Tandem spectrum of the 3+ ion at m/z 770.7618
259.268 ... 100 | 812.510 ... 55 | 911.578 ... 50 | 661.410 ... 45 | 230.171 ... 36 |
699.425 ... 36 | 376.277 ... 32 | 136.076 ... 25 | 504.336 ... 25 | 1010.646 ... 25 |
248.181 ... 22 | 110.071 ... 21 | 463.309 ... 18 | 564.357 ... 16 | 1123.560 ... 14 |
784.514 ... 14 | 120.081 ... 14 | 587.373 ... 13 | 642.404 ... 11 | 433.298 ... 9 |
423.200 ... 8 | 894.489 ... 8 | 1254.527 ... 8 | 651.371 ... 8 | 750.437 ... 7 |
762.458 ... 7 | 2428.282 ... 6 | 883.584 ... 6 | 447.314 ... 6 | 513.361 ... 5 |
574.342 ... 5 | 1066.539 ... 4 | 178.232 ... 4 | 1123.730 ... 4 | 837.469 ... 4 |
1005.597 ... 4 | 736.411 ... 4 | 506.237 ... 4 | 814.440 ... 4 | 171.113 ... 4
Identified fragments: 136.08 [imm Y]; 171.11 [GI internal]; 230.17 [tag ion]; 376.28 [y1]; 447.31 [y2]; 504.34 [y3]; 513.36 [b3]; 587.37 [y4-CH4SO]; 642.40 [b4]; 651.37 [y4]; 699.43 [b5]; 750.44 [y5-CH4SO]; 784.51 [a6]; 812.51 [b6]; 814.44 [y5]; 837.47 [y6-CH4SO]; 883.58 [a7]; 894.49 [y7-CH4SO]; 911.58 [b7]; 1010.65 [b8]; 1066.54 [y9-CH4SO]; 1123.56 [y10-CH4SO]; 1123.73 [b9]
Possible sequences:
- [TMT6plex]-LGIEGLVVIGGDGSYM[Oxidation]GAK[TMT6plex] | 0.99
Modifications: a TMT 6/10/11-plex tag on the N-terminus, oxidation on M16 and a TMT 6/10/11-plex tag on K19
Elemental formula: C97[13C]8H174N22[15N]2O31S
Error: -3.1 ppm
Bond coverage: 12 of 18
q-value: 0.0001
Protein match: ATP-dependent 6-phosphofructokinase (pfkA, O34529)

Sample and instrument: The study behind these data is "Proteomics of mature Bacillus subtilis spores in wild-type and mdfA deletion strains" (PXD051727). The sample is from Bacillus subtilis PY79. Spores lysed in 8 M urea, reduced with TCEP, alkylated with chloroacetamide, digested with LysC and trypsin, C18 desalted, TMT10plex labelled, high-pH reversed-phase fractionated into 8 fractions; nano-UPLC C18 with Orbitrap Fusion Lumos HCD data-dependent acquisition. Digestion was done with trypsin.